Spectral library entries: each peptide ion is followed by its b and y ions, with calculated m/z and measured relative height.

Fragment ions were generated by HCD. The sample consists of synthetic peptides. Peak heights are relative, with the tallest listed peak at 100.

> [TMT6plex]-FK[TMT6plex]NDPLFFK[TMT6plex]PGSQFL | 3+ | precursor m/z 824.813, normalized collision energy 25
482.29 : 100% (b4++), 913.05 : 16% (b9++), 1509.87 : 13% (y11), 648.34 : 10% (y6), 660.89 : 6% (b7++), 587.36 : 4% (b6++), 734.42 : 3% (b8++), 1152.66 : 1% (y8)

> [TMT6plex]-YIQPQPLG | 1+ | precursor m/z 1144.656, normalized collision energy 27
634.38 : 100% (b3), 859.49 : 52% (b5), 506.32 : 18% (b2), 511.29 : 17% (y5), 286.18 : 13% (y3), 1069.62 : 11% (b7), 393.23 : 10% (b1), 639.35 : 4% (y6)
731.43 : 4% (b4)

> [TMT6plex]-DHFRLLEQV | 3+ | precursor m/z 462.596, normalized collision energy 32
570.82 : 100% (b7++), 506.30 : 39% (b6++), 634.85 : 32% (b8++), 393.22 : 26% (b4++), 449.76 : 20% (b5++), 118.09 : 14% (y1), 345.20 : 12% (b1), 482.26 : 6% (b2)
241.63 : 3% (b2++), 246.14 : 1% (y2)

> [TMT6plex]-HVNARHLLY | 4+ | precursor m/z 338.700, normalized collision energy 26
472.77 : 100% (b6++), 404.24 : 51% (b5++), 529.31 : 34% (b7++), 182.08 : 20% (y1), 315.52 : 15% (b6+++), 367.23 : 9% (b1), 807.48 : 8% (b5), 184.12 : 2% (b1++)
290.67 : 2% (b3++), 295.17 : 2% (y2), 353.21 : 2% (b7+++), 466.30 : 2% (b2), 651.38 : 2% (b4), 944.54 : 2% (b6), 326.19 : 1% (b4++), 580.34 : 1% (b3)

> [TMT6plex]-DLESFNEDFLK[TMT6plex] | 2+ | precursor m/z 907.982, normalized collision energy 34
376.28 : 100% (y1), 345.20 : 90% (b1), 636.43 : 80% (y3), 587.32 : 60% (b3), 458.28 : 30% (b2), 489.36 : 30% (y2), 674.36 : 20% (b4), 751.46 : 20% (y4)
1179.54 : 20% (b8), 821.42 : 10% (b5), 880.50 : 10% (y5), 994.54 : 10% (y6)

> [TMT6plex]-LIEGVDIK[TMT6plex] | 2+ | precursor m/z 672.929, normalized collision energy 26
489.36 : 100% (y2), 856.50 : 88% (b6), 343.25 : 48% (b1), 585.38 : 39% (b3), 760.48 : 39% (y5), 1002.60 : 39% (y7), 456.34 : 35% (b2), 889.52 : 33% (y6)
376.28 : 22% (y1), 604.39 : 18% (y3), 741.47 : 11% (b5), 969.58 : 11% (b7), 642.40 : 8% (b4), 703.46 : 5% (y4)

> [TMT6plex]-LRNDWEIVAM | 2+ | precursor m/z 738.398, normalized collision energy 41
522.28 : 100% (b6++), 1043.55 : 42% (b6), 728.43 : 24% (b4), 150.06 : 19% (y1), 578.82 : 18% (b7++), 457.76 : 13% (b5++), 221.10 : 10% (y2), 343.25 : 9% (b1)
914.50 : 8% (b5), 1156.63 : 5% (b7), 628.35 : 3% (b8++), 499.36 : 2% (b2), 613.40 : 2% (b3)

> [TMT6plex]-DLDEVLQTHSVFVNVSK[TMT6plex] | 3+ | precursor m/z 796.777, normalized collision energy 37
801.42 : 100% (b5), 676.42 : 74% (y4), 463.31 : 73% (y2), 702.35 : 70% (b4), 914.50 : 64% (b6), 922.56 : 60% (y6), 684.35 : 59% (b10++), 775.49 : 51% (y5)
1042.56 : 42% (b7), 573.31 : 38% (b3), 376.28 : 31% (y1), 562.38 : 31% (y3), 1108.66 : 30% (y8), 1143.61 : 29% (b8), 640.84 : 24% (b9++), 1021.62 : 23% (y7)
807.42 : 15% (b12++), 345.20 : 13% (b1), 733.89 : 12% (b11++), 458.28 : 7% (b2), 1245.72 : 6% (y9), 623.36 : 5% (y9++), 856.96 : 4% (b13++), 913.98 : 3% (b14++)
1346.76 : 3% (y10), 963.51 : 2% (b15++), 673.89 : 1% (y10++)

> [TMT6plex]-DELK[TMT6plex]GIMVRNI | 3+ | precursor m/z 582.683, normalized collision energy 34
501.31 : 100% (y4), 623.37 : 93% (b7++), 557.85 : 67% (b6++), 672.90 : 40% (b8++), 701.43 : 40% (y10++), 345.20 : 33% (b1), 636.90 : 33% (y9++), 472.79 : 27% (b4++)
474.24 : 27% (b2), 246.14 : 13% (y2), 580.36 : 13% (y8++), 632.35 : 13% (y5), 802.46 : 13% (y7), 587.32 : 7% (b3)

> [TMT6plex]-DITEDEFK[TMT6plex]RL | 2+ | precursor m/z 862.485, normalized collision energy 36
345.20 : 100% (b1), 803.40 : 72% (b5), 690.39 : 66% (y9++), 921.57 : 59% (y5), 796.94 : 56% (b9++), 1266.69 : 33% (y8), 458.28 : 29% (b2), 792.53 : 26% (y4)
1379.77 : 25% (y9), 633.85 : 22% (y8++), 518.80 : 15% (y6++), 718.89 : 15% (b8++), 461.29 : 14% (y5++), 1165.64 : 14% (y7)